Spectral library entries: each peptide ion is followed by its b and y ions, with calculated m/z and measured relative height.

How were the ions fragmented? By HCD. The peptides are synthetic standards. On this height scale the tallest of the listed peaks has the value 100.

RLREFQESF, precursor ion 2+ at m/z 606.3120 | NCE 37
166.086  100 = y1
253.118  75 = y2
270.192  8 = b2
278.172  33 = b4^2+
351.706  21 = b5^2+
382.161  3 = y3
415.735  30 = b6^2+
426.294  17 = b3
480.257  82 = b7^2+
523.773  43 = b8^2+
555.336  3 = b4
657.288  1 = y5
702.405  26 = b5
830.463  4 = b6
959.506  5 = b7
1055.516  15 = y8

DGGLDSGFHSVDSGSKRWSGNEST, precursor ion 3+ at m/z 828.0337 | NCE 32
120.066  24 = y1
173.056  32 = b2
207.098  26 = y2
230.077  100 = b3
343.161  14 = b4
458.188  9 = b5
602.242  3 = b7
648.302  12 = y12^2+
798.866  13 = y15^2+
867.396  21 = y16^2+
886.369  7 = b9
936.417  6 = y8
940.930  6 = y17^2+
944.932  6 = b18^2+
969.440  10 = y18^2+
988.448  3 = b19^2+
1012.956  24 = y19^2+
1016.959  4 = b20^2+
1070.470  27 = y20^2+
1073.980  5 = b21^2+
1127.012  4 = y21^2+
1138.502  5 = b22^2+
1155.523  4 = y22^2+
1187.496  6 = b12
1295.597  8 = y12
1410.624  5 = y13

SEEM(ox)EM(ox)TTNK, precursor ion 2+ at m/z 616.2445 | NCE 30
147.113  30 = y1
217.082  100 = b2
261.156  46 = y2
346.124  28 = b3
362.203  15 = y3
463.251  39 = y4
508.207  26 = y8^2+
610.286  30 = y5
739.329  50 = y6
886.365  45 = y7
1015.407  68 = y8

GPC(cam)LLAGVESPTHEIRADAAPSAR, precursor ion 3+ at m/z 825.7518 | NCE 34
155.081  10 = b2
175.119  22 = y1
246.156  2 = y2
315.112  70 = b3
428.196  21 = b4
430.241  9 = y4
501.278  4 = y5
514.286  10 = y10^2+
541.280  8 = b5
572.315  62 = y6
578.807  1 = y11^2+
612.317  5 = b6
647.337  5 = y12^2+
669.339  3 = b7
687.342  4 = y7
746.387  14 = y14^2+
758.379  8 = y8
781.388  8 = b15^2+
789.903  40 = y15^2+
854.424  36 = y16^2+
859.438  2 = b16^2+
897.450  3 = b9
903.958  14 = y17^2+
932.469  90 = y18^2+
952.470  1 = b18^2+
967.988  100 = y19^2+
1024.530  55 = y20^2+
1027.564  3 = y10
1081.072  15 = y21^2+
1161.087  6 = y22^2+

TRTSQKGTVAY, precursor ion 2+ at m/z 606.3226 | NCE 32
182.081  47 = y1
253.118  48 = y2
258.156  23 = b2
351.698  8 = b6^2+
352.187  9 = y3
359.204  7 = b3
380.209  16 = b7^2+
430.733  55 = b8^2+
446.236  14 = b4
480.267  65 = b9^2+
515.786  55 = b10^2+
574.294  100 = b5
638.351  12 = y6
702.389  88 = b6
759.411  29 = b7
860.458  36 = b8
954.489  5 = y9
959.527  31 = b9
1030.564  9 = b10

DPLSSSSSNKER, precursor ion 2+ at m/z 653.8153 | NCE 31
175.119  9 = y1
213.087  33 = b2
304.162  5 = y2
326.171  27 = b3
413.203  19 = b4
447.717  4 = y8^2+
491.233  20 = y9^2+
547.775  14 = y10^2+
596.302  100 = y11^2+
633.331  9 = y5
720.363  18 = y6
807.396  30 = y7
894.428  55 = y8
981.460  91 = y9
1094.544  22 = y10

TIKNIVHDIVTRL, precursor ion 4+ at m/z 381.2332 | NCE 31
132.102  11 = y1
215.139  8 = b2
288.203  6 = y2
343.234  1 = b3
389.251  100 = y3
403.748  5 = b7^2+
427.248  23 = y7^2+
436.598  6 = y11^3+
457.277  8 = b4
461.261  56 = b8^2+
464.277  5 = b12^3+
474.293  3 = y12^3+
476.782  9 = y8^2+
488.319  44 = y4
517.803  3 = b9^2+
570.361  4 = b5
590.346  11 = y10^2+
601.403  15 = y5
654.393  9 = y11^2+
669.429  4 = b6
716.430  25 = y6
853.489  8 = y7
921.515  4 = b8
952.557  5 = y8

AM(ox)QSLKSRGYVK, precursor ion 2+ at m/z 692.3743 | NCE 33
147.113  79 = y1
219.080  64 = b2
246.181  36 = y2
347.138  21 = b3
434.170  29 = b4
466.266  21 = y4
519.309  14 = y9^2+
569.787  36 = b10^2+
583.338  93 = y10^2+
619.322  43 = b11^2+
656.856  36 = y11^2+
709.399  71 = y6
837.494  86 = y7
950.578  43 = y8
1037.610  100 = y9
1165.669  79 = y10
1237.636  14 = b11

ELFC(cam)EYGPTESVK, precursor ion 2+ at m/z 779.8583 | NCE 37
147.113  24 = y1
243.134  63 = b2
246.181  9 = y2
333.213  37 = y3
390.202  5 = b3
462.256  22 = y4
563.304  5 = y5
660.356  48 = y6
717.378  100 = y7
880.441  69 = y8
1009.484  33 = y9
1169.514  28 = y10
1316.583  11 = y11

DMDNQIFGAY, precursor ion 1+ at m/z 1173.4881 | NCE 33
182.081  7 = y1
247.075  37 = b2
253.118  5 = y2
310.140  2 = y3
362.102  30 = b3
457.208  3 = y4
476.145  53 = b4
570.292  2 = y5
604.203  100 = b5
717.287  18 = b6
864.356  2 = b7
921.377  2 = b8
992.414  1 = b9